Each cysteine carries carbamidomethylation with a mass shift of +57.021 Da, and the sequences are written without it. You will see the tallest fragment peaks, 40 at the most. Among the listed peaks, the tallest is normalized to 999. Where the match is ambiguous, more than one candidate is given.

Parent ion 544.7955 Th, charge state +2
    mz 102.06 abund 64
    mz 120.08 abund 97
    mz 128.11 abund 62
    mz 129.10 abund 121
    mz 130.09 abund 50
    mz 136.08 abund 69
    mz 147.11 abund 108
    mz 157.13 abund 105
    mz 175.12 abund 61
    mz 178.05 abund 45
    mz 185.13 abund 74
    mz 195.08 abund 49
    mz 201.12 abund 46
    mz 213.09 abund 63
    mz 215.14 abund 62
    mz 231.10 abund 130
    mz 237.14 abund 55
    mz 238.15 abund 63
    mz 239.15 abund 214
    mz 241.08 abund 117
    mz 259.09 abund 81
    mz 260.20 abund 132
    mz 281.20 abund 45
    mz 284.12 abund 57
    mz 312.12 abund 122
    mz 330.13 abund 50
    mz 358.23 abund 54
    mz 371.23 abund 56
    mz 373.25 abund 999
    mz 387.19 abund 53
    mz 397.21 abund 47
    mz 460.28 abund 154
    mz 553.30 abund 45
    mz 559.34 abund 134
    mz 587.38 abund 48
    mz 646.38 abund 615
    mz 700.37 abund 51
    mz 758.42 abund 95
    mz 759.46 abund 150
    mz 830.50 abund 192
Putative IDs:
  EEALSVAELK 99%
Modified residues: none; Chemical formula: C47H81N11O18; Calculated monoisotopic mass: 1087.5761 Da; Share of listed intensity explained: 53%; Bond coverage: 7 of 9; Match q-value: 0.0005
Assignments:
m/z 147.11: y(1)
m/z 260.20: y(2)
m/z 460.28: y(4)
m/z 559.34: y(5)
m/z 646.38: y(6)
m/z 759.46: y(7)
m/z 830.50: y(8)
m/z 259.09: b(2)
m/z 330.13: b(3)
m/z 129.10: y(1)-H2O
m/z 130.09: y(1)-NH3
m/z 371.23: y(3)-H2O
m/z 241.08: b(2)-H2O
m/z 312.12: b(3)-H2O
m/z 102.06: a(1)
m/z 231.10: a(2)
m/z 157.13: AL-CO internal
m/z 185.13: AL internal
m/z 201.12: LS internal
m/z 387.19: SVAE internal

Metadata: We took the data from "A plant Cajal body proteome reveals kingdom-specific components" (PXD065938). The sample derives from Nicotiana benthamiana. Experimental condition: material: leaf; extract: streptavidin-enriched biotinylated proteins; treatment: biotin labelling; method: Q Exactive HF, top7; pooled peak list. Digestion of the proteins employed trypsin. Fragments with a clear isotope pattern were recalculated as singly charged ions.